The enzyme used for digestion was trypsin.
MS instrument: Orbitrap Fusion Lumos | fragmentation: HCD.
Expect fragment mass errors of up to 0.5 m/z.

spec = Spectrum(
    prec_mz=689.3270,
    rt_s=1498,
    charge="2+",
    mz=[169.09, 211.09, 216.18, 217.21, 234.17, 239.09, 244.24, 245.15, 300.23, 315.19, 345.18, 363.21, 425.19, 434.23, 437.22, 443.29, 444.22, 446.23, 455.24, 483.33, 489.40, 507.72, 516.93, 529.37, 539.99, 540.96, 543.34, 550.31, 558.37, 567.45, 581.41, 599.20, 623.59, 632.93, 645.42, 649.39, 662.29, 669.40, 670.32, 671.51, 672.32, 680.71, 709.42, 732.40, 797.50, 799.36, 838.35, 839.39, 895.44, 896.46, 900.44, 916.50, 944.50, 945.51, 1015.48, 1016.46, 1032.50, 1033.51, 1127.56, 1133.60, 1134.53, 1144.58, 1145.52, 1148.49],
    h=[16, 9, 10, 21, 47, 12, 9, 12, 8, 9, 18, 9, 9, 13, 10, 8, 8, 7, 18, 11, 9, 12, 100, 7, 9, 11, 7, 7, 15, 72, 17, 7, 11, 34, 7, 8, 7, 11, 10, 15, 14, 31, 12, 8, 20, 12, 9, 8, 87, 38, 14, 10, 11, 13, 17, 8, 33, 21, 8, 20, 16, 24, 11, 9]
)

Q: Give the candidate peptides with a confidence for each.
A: LMTHGEQFAESK - 99%

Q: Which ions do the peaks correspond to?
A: 234.17 y2 | 363.21 y3 | 434.23 y4 | 581.41 y5 | 709.42 y6 | 838.35 y7 | 895.44 y8 | 1032.50 y9 | 516.93 y9++ | 1133.60 y10 | 567.45 y10++ | 632.93 y11++ | 245.15 b2 | 483.33 b4 | 669.40 b6 | 797.50 b7 | 944.50 b8 | 1015.48 b9 | 1144.58 b10 | 216.18 y2-H2O | 345.18 y3-H2O | 1127.56 b10-NH3 | 217.21 a2 | 455.24 a4 | 916.50 a8 | 680.71 precursor-H2O++ | 896.46 y8 isotope | 1016.46 b9 isotope | 1033.51 y9 isotope | 1134.53 y10 isotope | 1145.52 b10 isotope

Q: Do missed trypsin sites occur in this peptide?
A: No missed cleavages.

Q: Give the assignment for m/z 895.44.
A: m/z 895.44 is identified as y8, representing the last 8 residues (GEQFAESK), charge 1+.

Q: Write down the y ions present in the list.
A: y2, y3, y4, y5, y6, y7, y8, y9, y10 and y11.